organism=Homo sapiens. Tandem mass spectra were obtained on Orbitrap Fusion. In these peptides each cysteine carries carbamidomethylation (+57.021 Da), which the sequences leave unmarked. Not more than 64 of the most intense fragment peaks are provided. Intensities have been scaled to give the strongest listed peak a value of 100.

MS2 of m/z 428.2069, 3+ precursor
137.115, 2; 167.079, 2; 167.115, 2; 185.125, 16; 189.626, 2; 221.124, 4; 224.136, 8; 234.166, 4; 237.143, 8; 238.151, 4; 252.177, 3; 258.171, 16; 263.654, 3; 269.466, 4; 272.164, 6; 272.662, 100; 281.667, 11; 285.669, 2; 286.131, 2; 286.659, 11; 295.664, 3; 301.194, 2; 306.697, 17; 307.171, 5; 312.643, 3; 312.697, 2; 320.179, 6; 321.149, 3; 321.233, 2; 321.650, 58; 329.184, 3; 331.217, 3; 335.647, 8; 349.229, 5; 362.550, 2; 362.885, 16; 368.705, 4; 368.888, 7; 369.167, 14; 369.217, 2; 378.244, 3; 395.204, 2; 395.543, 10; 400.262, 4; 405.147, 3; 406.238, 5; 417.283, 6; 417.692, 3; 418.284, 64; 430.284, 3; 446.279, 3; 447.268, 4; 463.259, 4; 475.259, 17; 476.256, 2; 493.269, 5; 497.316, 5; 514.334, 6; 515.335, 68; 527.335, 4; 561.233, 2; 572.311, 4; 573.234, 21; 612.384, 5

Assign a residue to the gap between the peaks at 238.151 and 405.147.
The interval measures 166.996 and matches serine (S) with phosphorylation, residue mass 166.998.

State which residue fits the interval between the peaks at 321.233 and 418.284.
Here the gap is 97.051, a match for proline (P) with its residue mass of 97.053.

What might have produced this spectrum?
AR[Label:13C(6)15N(4)]S[Phospho]VS[Phospho]PPPK[Label:13C(6)15N(2)]R[Label:13C(6)15N(4)] (0.99)

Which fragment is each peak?
ion	m/z
y1-H2O	167.115
y1	185.125
b2-NH3	221.124
b2	238.151
y4²⁺	258.171
y5²⁺	306.697
b3-H3PO4	307.171
y2	321.233
internal PPK[Label:13C(6)15N(2)]	331.217
b6-H3PO4²⁺	335.647
p-H3PO4³⁺	395.543
b3	405.147
b4-H3PO4	406.238
y3	418.284
y4	515.335
b5-H3PO4	573.234
y5	612.384

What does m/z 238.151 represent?
The m/z 238.151 peak is b2, meaning the first 2 residues (AR), charge 1+.

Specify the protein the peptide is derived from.
Serine/arginine-rich splicing factor 6 (SRSF6, Q13247), residues 312 to 321.

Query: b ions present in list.
b2 and b3.

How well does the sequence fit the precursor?
Referenced to the computed m/z of 428.2070, the error is -0.1 ppm.